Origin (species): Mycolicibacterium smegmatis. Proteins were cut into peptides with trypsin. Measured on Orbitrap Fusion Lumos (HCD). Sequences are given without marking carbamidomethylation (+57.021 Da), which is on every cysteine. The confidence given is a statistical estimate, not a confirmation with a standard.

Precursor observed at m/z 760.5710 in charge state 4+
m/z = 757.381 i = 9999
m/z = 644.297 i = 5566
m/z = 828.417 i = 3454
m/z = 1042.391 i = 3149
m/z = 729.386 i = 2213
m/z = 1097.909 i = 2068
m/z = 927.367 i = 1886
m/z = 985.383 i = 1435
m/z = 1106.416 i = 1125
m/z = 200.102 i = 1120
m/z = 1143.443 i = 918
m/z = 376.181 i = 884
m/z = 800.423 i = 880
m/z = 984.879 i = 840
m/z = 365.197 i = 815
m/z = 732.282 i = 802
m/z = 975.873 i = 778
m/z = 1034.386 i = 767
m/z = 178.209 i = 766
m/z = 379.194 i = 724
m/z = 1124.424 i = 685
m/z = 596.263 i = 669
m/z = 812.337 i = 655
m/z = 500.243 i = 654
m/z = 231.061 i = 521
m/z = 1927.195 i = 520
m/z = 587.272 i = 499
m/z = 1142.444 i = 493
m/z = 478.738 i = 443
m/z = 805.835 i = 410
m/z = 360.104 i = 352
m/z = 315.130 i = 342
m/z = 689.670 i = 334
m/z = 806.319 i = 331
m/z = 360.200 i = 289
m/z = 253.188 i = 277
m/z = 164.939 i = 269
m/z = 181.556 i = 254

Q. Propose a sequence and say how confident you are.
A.
- DRIDSGLAQDDDELSEHTN(+0.98)DTDGYKND (0.95)

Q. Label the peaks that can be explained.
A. 757.381 b7; 644.297 b6; 828.417 b8; 1042.391 y9; 729.386 a7; 1097.909 y19-17(2+); 927.367 y8; 985.383 y17(2+) M+1; 1106.416 y19(2+); 200.102 AQ internal; 1143.443 y10; 376.181 y3; 800.423 a8; 984.879 y17(2+); 975.873 y17-18(2+); 379.194 b7(2+); 596.263 y5; 812.337 y7; 500.243 b4; 231.061 y2-17; 587.272 b5; 478.738 b9(2+); 360.104 DDE internal; 315.130 AQD internal

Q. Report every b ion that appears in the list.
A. b4, b5, b6, b7, b8 and b9.

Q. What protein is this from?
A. Preprotein translocase, YajC subunit (yajC, A0QWJ1), residues 81 to 107.